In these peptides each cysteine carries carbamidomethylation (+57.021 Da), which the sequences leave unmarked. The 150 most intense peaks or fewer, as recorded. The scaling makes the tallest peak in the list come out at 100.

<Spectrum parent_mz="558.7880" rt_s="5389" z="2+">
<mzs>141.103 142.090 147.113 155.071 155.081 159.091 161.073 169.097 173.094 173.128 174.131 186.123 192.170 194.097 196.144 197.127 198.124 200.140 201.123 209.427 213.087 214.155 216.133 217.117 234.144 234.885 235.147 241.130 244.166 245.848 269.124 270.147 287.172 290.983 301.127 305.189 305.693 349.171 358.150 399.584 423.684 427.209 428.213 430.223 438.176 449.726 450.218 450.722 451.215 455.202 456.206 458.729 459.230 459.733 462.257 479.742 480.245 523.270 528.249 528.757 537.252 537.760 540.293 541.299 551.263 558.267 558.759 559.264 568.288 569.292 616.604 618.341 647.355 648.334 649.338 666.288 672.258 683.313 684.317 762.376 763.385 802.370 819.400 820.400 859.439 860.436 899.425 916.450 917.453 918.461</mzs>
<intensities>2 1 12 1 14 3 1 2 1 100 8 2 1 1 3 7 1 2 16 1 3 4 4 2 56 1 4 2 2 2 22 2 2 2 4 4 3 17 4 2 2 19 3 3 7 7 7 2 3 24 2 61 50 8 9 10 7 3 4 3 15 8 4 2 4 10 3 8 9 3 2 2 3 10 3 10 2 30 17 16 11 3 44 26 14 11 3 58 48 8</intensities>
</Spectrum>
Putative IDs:
1. SIPGNWIDSK: secure
Modified residues: none
Molecular formula: C50H77N13O16
Error: +0.3 ppm
Share of listed intensity explained: 77%
Cleavages seen: 8 of 9
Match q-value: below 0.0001
Protein: S-adenosylmethionine synthase (metK, Q6MPK2)
Position in protein: 211-220
Protein's organism: Bdellovibrio bacteriovorus
Neutral mass: 1115.561 Da
Peaks accounted for: 147.113: y1+; 234.144: y2+; 349.171: y3+; 462.257: y4+; 648.334: y5+; 762.376: y6+; 819.400: y7+; 916.450: y8+; 458.729: y8++; 201.123: b2+; 216.133: y2-H2O+; 217.117: y2-NH3+; 802.370: y7-NH3+; 899.425: y8-NH3+; 449.726: y8-H2O++; 450.218: y8-NH3++; 173.128: a2+; 155.081: internal-PG; 269.124: internal-PGN; 301.127: internal-NW; 358.150: internal-GNW; 455.202: internal-PGNW; 568.288: internal-PGNWI; 683.313: internal-PGNWID; 159.091: imm(W); 174.131: a2+ 13C; 235.147: y2+ 13C; 450.722: y8-NH3++ 13C; 456.206: internal-PGNW 13C; 459.230: y8++ 13C; 459.733: y8++ 13C2; 569.292: internal-PGNWI 13C; 649.338: y5+ 13C; 684.317: internal-PGNWID 13C; 763.385: y6+ 13C; 820.400: y7+ 13C; 917.453: y8+ 13C; 918.461: y8+ 13C2

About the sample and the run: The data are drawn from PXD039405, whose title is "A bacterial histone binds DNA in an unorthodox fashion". The sample: organism: Bdellovibrio bacteriovorus; material: cells; extract: whole cell extract; method: Q Exactive, HCD, 120 min gradient. Digestion of the proteins employed trypsin. Fragmented using HCD.